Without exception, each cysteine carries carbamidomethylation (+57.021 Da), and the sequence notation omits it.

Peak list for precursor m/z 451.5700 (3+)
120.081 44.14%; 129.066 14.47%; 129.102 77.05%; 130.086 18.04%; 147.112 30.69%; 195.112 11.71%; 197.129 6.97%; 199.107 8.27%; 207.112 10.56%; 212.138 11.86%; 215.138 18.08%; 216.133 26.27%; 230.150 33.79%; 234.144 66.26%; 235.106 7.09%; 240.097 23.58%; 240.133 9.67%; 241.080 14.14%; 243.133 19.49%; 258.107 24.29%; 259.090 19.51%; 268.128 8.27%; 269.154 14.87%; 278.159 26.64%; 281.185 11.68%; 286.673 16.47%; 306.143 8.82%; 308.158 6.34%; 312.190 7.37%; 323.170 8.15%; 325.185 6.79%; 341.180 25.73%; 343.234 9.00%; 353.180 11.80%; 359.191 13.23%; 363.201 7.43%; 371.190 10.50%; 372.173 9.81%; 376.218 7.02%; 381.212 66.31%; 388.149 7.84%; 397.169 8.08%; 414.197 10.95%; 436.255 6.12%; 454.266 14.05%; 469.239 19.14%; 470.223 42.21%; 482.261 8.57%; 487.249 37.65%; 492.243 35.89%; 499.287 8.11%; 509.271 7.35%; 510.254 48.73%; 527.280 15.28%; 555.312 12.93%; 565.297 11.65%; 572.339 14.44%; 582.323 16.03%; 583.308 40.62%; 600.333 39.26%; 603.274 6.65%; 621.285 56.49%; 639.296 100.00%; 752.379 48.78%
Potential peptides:
1) TKEQILEEFSK picked at isotope +1 | 90%
Chemical formula: C60H98N14O21
Matched intensity: 79%
Observed mass: 1351.688 Da (M+1 peak)
Order not shown by the fragments: T1-K2
Peak labels: 147.11 is y_1, 234.14 is y_2, 381.21 is y_3, 510.25 is y_4, 639.30 is y_5, 752.38 is y_6, 230.15 is b_2, 359.19 is b_3, 487.25 is b_4, 600.33 is b_5, 129.10 is y_1-H2O, 130.09 is y_1-NH3, 216.13 is y_2-H2O, 363.20 is y_3-H2O, 492.24 is y_4-H2O, 621.29 is y_5-H2O, 212.14 is b_2-H2O, 341.18 is b_3-H2O, 469.24 is b_4-H2O, 470.22 is b_4-NH3, 582.32 is b_5-H2O, 583.31 is b_5-NH3, 572.34 is a_5, 207.11 is internal-FS-CO, 215.14 is internal-LE-CO, 235.11 is internal-FS, 240.10 is internal-EQ-H2O, 241.08 is internal-EE-H2O, 243.13 is internal-LE, 258.11 is internal-EQ, 259.09 is internal-EE, 353.18 is internal-EQI-H2O, 371.19 is internal-EQI, 372.17 is internal-LEE, 499.29 is internal-KEQI, 120.08 is imm(F)

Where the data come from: The sample was taken from Homo sapiens. The peptides come from proteins digested with trypsin. Fragmentation was carried out by HCD.